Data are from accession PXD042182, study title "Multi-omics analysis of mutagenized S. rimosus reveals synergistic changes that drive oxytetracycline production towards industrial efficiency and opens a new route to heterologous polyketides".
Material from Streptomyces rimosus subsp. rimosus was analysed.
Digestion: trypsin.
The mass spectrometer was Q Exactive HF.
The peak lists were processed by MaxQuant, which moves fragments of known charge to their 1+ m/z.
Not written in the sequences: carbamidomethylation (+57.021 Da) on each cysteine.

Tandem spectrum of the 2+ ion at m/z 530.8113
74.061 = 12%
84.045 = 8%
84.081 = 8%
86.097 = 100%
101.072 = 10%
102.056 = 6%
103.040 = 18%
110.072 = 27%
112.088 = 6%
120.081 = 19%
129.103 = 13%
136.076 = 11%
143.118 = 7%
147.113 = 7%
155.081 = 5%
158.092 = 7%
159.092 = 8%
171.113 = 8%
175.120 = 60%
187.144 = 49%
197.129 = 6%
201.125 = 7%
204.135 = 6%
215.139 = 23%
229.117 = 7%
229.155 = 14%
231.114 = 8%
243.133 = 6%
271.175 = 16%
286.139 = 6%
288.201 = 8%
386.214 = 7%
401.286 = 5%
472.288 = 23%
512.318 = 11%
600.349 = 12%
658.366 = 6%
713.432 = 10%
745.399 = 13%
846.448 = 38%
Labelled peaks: 74.06 is Imm-T, 86.10 is Imm-L/I, 112.09 is Imm-R-17, 120.08 is Imm-F, 158.09 is y1-17, 175.12 is y1, 231.11 is b2-18, 386.21 is y4, 600.35 is y6, 713.43 is y7
Top hit: FTVLTLPGGR
Conf.: good
Close rivals: -
PTMs: none
Elemental formula: C49H81N13O13
Precursor mass error: +0.3 ppm
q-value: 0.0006
From protein: Linear gramicidin synthase subunit B (lgrB7, A0ABY3Z138)